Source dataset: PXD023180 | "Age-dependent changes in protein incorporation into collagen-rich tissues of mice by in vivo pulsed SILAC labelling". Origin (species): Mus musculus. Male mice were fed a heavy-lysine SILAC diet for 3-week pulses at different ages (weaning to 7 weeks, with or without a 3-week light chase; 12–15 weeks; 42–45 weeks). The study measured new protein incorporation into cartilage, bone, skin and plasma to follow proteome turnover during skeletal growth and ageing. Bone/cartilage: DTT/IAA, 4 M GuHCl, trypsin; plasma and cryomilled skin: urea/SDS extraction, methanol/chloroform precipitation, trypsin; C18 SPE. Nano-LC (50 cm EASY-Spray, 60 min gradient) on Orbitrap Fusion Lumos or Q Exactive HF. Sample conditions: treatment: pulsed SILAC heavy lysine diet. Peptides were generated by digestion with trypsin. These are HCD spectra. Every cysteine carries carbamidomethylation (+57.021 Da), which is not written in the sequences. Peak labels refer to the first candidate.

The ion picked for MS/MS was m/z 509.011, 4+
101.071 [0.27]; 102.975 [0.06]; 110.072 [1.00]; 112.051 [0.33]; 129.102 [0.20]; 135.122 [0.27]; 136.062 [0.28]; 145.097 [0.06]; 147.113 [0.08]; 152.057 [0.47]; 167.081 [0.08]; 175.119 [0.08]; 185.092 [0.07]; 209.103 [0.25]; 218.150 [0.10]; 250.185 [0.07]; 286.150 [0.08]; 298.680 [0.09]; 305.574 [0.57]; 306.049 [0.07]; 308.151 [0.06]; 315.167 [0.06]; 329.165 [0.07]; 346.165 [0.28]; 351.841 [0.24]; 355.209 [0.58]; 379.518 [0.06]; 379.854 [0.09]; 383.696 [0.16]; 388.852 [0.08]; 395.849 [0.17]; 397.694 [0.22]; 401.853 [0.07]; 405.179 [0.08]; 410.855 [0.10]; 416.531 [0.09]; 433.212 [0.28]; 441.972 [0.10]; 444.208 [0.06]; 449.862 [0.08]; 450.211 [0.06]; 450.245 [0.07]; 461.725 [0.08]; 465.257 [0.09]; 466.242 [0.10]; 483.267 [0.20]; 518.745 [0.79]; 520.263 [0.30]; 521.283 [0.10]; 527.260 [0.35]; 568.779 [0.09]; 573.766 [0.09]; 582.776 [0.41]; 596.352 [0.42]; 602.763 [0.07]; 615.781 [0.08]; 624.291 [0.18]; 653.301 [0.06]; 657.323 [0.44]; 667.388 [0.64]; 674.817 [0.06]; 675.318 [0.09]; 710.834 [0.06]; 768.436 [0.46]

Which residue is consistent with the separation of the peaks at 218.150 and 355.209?
Spacing 137.059 -> histidine (H), residue mass 137.059.

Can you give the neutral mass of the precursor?
The m/z less the proton mass (1.00728), all multiplied by 4, is 2032.015 Da.

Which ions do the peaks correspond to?
101.071,immonium Q
110.072,immonium H
129.102,y1-H2O
147.113,y1
209.103,int HA
218.150,y2
286.150,b2
298.680,y5++
308.151,b8+++
329.165,b5++
346.165,b9+++
355.209,y3
388.852,b10+++
397.694,b6++
433.212,b7++
450.245,int ALQH
461.725,b8++
465.257,y4-H2O
466.242,y4-NH3
483.267,y4
518.745,b9++
520.263,b4
573.766,b10-H2O++
582.776,b10++
596.352,y5
624.291,b11-H2O++
657.323,b5
667.388,y6
674.817,b12-H2O++
675.318,b12-H2O++ 13C
710.834,b13-NH3++
768.436,y7

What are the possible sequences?
ERPHHHAGNQTTALQHAK
Posterior probability: 99%
Runners-up: none

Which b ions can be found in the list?
b2, b4, b5, b6, b7, b8, b9 and b10.

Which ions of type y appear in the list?
y1, y2, y3, y4, y5, y6 and y7.

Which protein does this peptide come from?
Nebulin (Neb, A0A571BF58), residues 5927 to 5944.

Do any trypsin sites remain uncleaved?
The peptide contains none.